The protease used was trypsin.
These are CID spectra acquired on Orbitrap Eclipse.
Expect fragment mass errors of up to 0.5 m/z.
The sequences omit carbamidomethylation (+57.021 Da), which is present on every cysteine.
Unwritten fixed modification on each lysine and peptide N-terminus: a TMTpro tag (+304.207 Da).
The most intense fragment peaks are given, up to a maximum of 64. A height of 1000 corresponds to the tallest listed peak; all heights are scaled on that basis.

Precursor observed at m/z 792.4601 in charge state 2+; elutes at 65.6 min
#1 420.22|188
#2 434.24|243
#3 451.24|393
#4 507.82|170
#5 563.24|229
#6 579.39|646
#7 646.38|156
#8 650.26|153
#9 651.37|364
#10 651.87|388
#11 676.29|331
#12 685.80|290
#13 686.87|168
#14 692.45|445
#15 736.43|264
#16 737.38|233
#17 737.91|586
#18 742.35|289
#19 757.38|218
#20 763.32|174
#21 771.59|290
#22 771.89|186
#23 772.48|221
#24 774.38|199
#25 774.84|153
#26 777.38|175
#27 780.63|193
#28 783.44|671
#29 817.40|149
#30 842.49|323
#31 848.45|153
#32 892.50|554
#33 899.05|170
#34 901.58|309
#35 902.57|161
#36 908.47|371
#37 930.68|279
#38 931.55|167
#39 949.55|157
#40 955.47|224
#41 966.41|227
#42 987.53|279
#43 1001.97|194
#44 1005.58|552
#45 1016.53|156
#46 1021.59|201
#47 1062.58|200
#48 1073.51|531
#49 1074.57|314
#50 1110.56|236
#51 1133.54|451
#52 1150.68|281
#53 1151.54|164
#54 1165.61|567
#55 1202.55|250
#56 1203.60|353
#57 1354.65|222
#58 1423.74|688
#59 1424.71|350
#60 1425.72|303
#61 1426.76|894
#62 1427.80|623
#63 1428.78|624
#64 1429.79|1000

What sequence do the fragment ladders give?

The precursor has m/z 792.4601 and charge 2+, which gives a neutral mass of 1582.906 Da.

The y series goes from the C-terminus, and its starting value is water plus a proton (19.018):
y1 451.24: +432.22 = K(+304.21)
y? 579.39: +128.15 = a gap that could be Q, or A + G
y? 692.45: +113.06 = L/I
y? 908.47: +216.02 = a gap that could be D + T, or E + S
y? 1021.59: +113.12 = L/I
y? 1150.68: +129.09 = E
MH+ - last y ion: 433.23 = E with the terminal +304.21

b series, read from the N-terminus, starting from a proton (1.007):
b1 434.24: +433.23 = E with the terminal +304.21
b2 563.24: +129.00 = E
b3 676.29: +113.05 = L/I
b4 763.32: +87.03 = S
b5 892.50: +129.18 = E
b6 1005.58: +113.08 = L/I
b7 1062.58: +57.00 = G
b8 1133.54: +70.96 = A
The last b ion falls 432.36 short of MH+ minus water, which corresponds to K(+304.21)

The match is EELSELGAK (calculated mass 1582.906 Da). Caveat: nothing in these steps tells L from I.

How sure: confident
Assigned peaks: y1 (451.24); y3 (579.39); y4 (692.45); y6 (908.47); y7 (1021.59); y8 (1150.68); b1 (434.24); b2 (563.24); b3 (676.29); b4 (763.32); b5 (892.50); b6 (1005.58); b7 (1062.58); b8 (1133.54); b6-H2O (987.53); parent-H2O(2+) (783.44); y8 M+1 (1151.54)